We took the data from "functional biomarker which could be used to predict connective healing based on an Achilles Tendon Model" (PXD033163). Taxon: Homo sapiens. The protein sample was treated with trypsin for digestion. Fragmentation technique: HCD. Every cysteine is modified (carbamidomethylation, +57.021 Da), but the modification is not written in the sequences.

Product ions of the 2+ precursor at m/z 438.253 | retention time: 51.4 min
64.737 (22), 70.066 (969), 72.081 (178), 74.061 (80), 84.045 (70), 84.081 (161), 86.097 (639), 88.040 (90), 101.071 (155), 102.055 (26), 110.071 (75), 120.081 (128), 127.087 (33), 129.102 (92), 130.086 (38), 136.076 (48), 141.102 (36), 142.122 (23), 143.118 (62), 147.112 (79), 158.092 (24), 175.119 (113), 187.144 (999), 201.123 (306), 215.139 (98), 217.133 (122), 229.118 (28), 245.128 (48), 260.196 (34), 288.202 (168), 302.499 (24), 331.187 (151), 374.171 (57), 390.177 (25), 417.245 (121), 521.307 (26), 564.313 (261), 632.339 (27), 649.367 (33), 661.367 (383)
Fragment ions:
175.12	y(1) +R
288.20	y(2) +L
417.25	y(3) +E
564.31	y(4) +F
661.37	y(5) +P
331.19	y(5)^2+
215.14	b(2) +TL
158.09	y(1)-17
74.06	a(1)
187.14	a(2)
217.13	internal PF-28
245.13	internal PF
374.17	internal PFE
70.07	imm P
84.05	imm E-18
86.10	imm L/I
102.06	imm E
120.08	imm F
First choice: TLPFELR
Chance of being right: 99%
Runners-up: none
Modifications: none
Formula: C41H66N10O11
Calculated monoisotopic mass: 874.4913 Da
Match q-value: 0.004
From protein: Apolipoprotein B-100 (APOB, P04114)
Protein positions: 4252-4258
Neutral mass: 874.491 Da
Specificity: one end was not made by the enzyme